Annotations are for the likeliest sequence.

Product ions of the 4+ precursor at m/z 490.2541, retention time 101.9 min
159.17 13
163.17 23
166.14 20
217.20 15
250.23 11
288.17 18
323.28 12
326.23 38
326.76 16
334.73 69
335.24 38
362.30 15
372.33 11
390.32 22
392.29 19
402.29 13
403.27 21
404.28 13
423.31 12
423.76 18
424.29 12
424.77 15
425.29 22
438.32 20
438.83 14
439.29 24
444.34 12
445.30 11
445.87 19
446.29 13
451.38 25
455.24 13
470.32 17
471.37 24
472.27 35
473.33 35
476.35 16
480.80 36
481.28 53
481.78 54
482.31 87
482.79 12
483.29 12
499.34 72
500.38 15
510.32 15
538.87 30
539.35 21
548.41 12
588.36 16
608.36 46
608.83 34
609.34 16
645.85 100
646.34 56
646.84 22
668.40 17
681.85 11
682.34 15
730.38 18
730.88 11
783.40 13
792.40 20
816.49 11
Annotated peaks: y2 +IR (288.17) | y3 +H (425.29) | y4 +G (482.31) | y5 +W (668.40) | y5++ (334.73) | y6 +D (783.40) | y8++ +GV (470.32) | y10++ +FE (608.36) | y11++ +F (681.85) | b1 +[+304.2054]-G (362.30) | b2 +H (499.34) | b2++ (250.23) | b4++ +PF (372.33) | b5++ +F (445.87) | b6++ +E (510.32) | b7++ +G (538.87) | b8++ +V (588.36) | b9++ +D (645.85) | a2 (471.37) | W immonium (159.17) | b2 isotope (500.38)
Peptide call: [+304.2054]-GHPFFEGVDWGHIR 99%
Modified residues: an iTRAQ 8-plex tag on the N-terminus
Monoisotopic mass: 1956.9902 Da
Error: -1.5 ppm
Bond coverage: 12 of 13
Observed mass: 1956.987 Da
Stretches of unproven order: I13-R14

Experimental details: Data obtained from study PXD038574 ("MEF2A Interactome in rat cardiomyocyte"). The material is from Rattus norvegicus. Sample details: strain: Sprague Dawley; material: primary neonatal cardiomyocytes; treatment: anti-Flag immunoprecipitation; medium: DMEM/F12 with 10% fetal bovine serum; mixed conditions: 3 Flag-MEF2A transfected and 3 non-transfected control IPs. Proteins were subjected to digestion with trypsin. Recorded with CID fragmentation (instrument: Orbitrap Fusion). Fragment masses are of low resolution, good to about 0.5 m/z.